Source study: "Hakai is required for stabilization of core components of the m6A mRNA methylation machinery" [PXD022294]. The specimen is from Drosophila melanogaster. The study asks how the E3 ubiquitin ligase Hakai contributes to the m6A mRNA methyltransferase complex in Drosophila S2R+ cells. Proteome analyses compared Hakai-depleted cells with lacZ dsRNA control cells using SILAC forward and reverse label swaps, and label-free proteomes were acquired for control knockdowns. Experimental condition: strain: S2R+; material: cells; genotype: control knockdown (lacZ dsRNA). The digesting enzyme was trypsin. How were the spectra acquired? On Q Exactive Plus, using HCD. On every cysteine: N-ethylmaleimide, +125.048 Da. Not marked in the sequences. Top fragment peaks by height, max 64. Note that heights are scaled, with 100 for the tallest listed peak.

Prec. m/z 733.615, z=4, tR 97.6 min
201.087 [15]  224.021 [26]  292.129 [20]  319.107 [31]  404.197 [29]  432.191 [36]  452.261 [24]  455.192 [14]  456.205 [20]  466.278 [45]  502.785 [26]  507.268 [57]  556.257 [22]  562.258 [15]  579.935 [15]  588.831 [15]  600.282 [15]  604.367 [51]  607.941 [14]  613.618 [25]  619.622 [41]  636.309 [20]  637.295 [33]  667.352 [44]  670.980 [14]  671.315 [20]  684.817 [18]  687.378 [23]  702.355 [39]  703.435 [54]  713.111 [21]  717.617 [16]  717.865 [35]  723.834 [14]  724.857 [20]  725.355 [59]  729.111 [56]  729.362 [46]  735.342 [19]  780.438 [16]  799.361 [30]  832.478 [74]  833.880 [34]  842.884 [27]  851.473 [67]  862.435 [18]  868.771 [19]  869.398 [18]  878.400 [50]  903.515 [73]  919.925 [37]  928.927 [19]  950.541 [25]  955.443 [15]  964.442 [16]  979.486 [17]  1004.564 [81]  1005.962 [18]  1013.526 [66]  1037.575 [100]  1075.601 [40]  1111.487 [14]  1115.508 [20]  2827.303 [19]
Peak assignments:
ion	m/z
y5	604.367
y6	703.435
y7	832.478
y8	903.515
y8 2+	452.261
y9	1004.564
y9 2+	502.785
y10	1075.601
y11 2+	588.831
b2	201.087
b6	636.309
b8 2+	456.205
b10	1111.487
b12 2+	684.817
b13 2+	735.342
b14 2+	799.361
b15 2+	842.884
b15 3+	562.258
b16 2+	878.400
b17 2+	928.927
b17 3+	619.622
b18 2+	964.442
b15-H2O 2+	833.880
b16-H2O 2+	869.398
b17-H2O 2+	919.925
b18-H2O 2+	955.443
b19-H2O 2+	1005.962
p-CH4SO 4+	717.617
p-H2O 4+	729.111
p-NH3 4+	729.362
p-CH4SO 4+ isotope	717.865
Candidate sequences:
- AEQHAVQM[Oxidation]AEKETQSATATAEVSELKK	99%
PTMs: oxidation on M8
Explained intensity: 50%
Backbone bonds with an ion: 15 of 26
Source protein: Golgin-245 (Golgin245, Q9W1R3)
Position in protein: 1182-1208
Measured neutral mass: 2930.431 Da